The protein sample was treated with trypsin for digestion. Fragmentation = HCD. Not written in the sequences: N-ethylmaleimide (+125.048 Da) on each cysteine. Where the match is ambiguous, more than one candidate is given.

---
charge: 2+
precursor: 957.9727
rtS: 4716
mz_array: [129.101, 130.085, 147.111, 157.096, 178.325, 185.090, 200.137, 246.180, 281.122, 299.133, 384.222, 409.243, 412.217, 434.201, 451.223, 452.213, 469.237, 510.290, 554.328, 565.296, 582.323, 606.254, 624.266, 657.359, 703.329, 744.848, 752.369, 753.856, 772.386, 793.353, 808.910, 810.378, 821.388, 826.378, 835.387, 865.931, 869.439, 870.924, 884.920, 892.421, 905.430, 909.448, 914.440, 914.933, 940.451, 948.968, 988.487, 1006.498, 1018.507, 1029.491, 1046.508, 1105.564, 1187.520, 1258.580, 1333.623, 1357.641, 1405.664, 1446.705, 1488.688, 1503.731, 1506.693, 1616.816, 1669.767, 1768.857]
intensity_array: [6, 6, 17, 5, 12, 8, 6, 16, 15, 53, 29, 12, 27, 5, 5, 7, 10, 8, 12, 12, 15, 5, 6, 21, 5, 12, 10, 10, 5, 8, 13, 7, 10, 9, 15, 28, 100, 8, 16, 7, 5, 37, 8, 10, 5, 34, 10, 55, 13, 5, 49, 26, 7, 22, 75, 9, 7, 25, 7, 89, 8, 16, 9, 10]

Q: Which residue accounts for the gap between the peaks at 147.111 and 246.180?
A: Gap of 99.069 observed, consistent with residue mass 99.068 for valine (V).

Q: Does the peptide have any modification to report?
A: Negative.

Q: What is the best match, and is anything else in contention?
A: PSNLGLCVHPDFTYVK - 0.99

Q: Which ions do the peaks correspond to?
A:
147.111,y1
246.180,y2
409.243,y3
510.290,y4
657.359,y5
772.386,y6
869.439,y7
1006.498,y8
1105.564,y9
1333.623,y10
1446.705,y11
1503.731,y12
752.369,y12²⁺
1616.816,y13
808.910,y13²⁺
865.931,y14²⁺
185.090,b2
299.133,b3
412.217,b4
469.237,b5
582.323,b6
810.378,b7
909.448,b8
1046.508,b9
1258.580,b11
1405.664,b12
703.329,b12²⁺
1506.693,b13
753.856,b13²⁺
1669.767,b14
835.387,b14²⁺
884.920,b15²⁺
129.101,y1-H2O
130.085,y1-NH3
988.487,y8-H2O
281.122,b3-H2O
451.223,b5-H2O
452.213,b5-NH3
565.296,b6-NH3
793.353,b7-NH3
892.421,b8-NH3
1029.491,b9-NH3
1488.688,b13-H2O
744.848,b13-H2O²⁺
826.378,b14-H2O²⁺
157.096,a2
384.222,a4
554.328,a6
1018.507,a9
948.968,precursor-H2O²⁺
624.266,int(PDFTY)

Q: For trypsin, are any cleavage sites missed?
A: No missed cleavages.

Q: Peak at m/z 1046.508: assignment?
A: The identity of the m/z 1046.508 peak is b9: the first 9 residues (PSNLGLCVH), charge 1+.